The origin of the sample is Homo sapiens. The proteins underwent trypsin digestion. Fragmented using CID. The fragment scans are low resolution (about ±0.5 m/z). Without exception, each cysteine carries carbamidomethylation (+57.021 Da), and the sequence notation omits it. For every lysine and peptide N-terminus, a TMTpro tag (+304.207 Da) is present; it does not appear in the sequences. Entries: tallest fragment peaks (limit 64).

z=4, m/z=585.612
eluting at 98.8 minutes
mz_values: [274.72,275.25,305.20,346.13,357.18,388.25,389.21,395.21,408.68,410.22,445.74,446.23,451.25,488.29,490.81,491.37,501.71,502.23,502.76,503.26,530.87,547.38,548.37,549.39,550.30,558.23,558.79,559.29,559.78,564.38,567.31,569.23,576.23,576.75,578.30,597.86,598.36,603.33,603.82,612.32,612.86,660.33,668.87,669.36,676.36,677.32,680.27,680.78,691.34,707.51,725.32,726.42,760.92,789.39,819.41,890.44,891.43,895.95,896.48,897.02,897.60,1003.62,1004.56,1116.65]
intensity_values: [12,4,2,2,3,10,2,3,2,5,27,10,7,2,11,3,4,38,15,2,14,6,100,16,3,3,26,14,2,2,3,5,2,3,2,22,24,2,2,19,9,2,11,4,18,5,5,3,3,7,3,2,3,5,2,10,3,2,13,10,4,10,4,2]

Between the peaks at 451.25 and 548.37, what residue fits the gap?
With a residue mass of 97.05, proline (P) matches the gap of 97.12.

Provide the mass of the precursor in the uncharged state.
Neutral mass = 4 × (m/z − 1.00728) = 2338.419 Da.

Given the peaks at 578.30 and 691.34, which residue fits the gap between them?
Here the gap is 113.04, a match for leucine or isoleucine (L/I) with its residue mass of 113.08.

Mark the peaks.
y1 = 451.25 | y2 = 548.37 | y2 2+ = 274.72 | y3 2+ = 490.81 | y5 2+ = 612.32 | y6 2+ = 668.87 | y8 2+ = 760.92 | b2 = 578.30 | b3 = 691.34 | b4 = 819.41 | b5 = 890.44 | b5 2+ = 445.74 | b6 = 1003.62 | b6 2+ = 502.23 | b7 = 1116.65 | b7 2+ = 558.79 | b10 2+ = 896.48 | y2 isotope = 549.39 | b5 isotope = 891.43 | b6 isotope = 1004.56

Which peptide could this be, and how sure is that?
1. ICIQAILQDKPK (almost certain)